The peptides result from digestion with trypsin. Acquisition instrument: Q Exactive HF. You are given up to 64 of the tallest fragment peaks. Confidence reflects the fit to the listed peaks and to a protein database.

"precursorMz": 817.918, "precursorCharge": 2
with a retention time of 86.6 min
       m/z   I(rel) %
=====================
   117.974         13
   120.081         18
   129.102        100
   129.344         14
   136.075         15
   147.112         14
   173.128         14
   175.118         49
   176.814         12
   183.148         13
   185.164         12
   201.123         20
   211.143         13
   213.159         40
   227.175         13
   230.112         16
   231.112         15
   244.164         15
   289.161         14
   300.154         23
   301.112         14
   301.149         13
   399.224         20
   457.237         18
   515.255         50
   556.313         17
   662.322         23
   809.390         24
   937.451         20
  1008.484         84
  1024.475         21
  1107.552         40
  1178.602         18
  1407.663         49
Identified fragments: y1+ 175.118 | y2+ 289.161 | y4+ 515.255 | y5+ 662.322 | y6+ 809.390 | y7+ 937.451 | y8+ 1008.484 | y9+ 1107.552 | y12+ 1407.663 | b4+ 457.237 | b2-NH3+ 211.143 | NDA internal 301.112 | imm(F) 120.081
Best candidate: KVNDAVAQFFPENR [0.99]
Chemical formula: C73H111N21O22
Theoretical neutral mass: 1633.8213 Da